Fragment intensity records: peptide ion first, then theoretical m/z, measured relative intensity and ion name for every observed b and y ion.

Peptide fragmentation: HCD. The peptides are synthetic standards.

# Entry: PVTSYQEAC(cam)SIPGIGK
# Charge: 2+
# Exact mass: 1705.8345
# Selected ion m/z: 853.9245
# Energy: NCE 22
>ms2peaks
	147.1128  1% (y1)
	197.1284  5% (b2)
	204.1343  20% (y2)
	298.1761  5% (b3)
	317.2183  2% (y3)
	374.2398  3% (y4)
	385.2082  3% (b4)
	471.2926  100% (y5)
	548.2715  5% (b5)
	584.3766  4% (y6)
	661.8241  1% (y12^2)
	671.4086  5% (y7)
	676.3301  7% (b6)
	755.8640  8% (y14^2)
	805.3727  8% (b7)
	831.4393  8% (y8)
	876.4098  7% (b8)
	902.4764  9% (y9)
	1031.5190  8% (y10)
	1036.4404  4% (b9)
	1123.4724  4% (b10)
	1159.5776  9% (y11)
	1236.5565  32% (b11)
	1322.6409  3% (y12)
	1390.6307  1% (b13)
	1409.6730  3% (y13)
	1503.7148  6% (b14)
	1510.7206  4% (y14)

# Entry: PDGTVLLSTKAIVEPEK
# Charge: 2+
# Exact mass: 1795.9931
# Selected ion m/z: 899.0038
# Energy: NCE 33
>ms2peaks
	147.1128  14% (y1)
	213.0870  17% (b2)
	270.1085  22% (b3)
	276.1554  9% (y2)
	371.1561  40% (b4)
	373.2082  100% (y3)
	470.2245  28% (b5)
	502.2508  18% (y4)
	542.3058  2% (b11^2)
	583.3086  32% (b6)
	601.3192  17% (y5)
	607.8531  1% (y11^2)
	664.3952  4% (y12^2)
	696.3926  10% (b7)
	713.9294  4% (y13^2)
	714.4033  9% (y6)
	783.4247  5% (b8)
	785.4404  15% (y7)
	792.9640  13% (y15^2)
	850.4775  4% (y16^2)
	913.5353  12% (y8)
	1012.5673  5% (b10)
	1014.5830  16% (y9)
	1083.6045  15% (b11)
	1101.6150  52% (y10)
	1196.6885  14% (b12)
	1214.6991  36% (y11)
	1295.7570  6% (b13)
	1327.7832  33% (y12)
	1424.7996  11% (b14)
	1426.8516  9% (y13)

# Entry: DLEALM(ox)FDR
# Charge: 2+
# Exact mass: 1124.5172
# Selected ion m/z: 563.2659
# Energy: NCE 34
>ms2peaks
	175.1190  38% (y1)
	229.1183  100% (b2)
	290.1459  13% (y2)
	292.6285  3% (y4^2)
	349.1705  12% (y5^2)
	358.1609  39% (b3)
	384.6891  1% (y6^2)
	429.1980  16% (b4)
	437.2143  48% (y3)
	542.2820  2% (b5)
	584.2497  57% (y4)
	697.3338  52% (y5)
	768.3709  85% (y6)
	897.4135  73% (y7)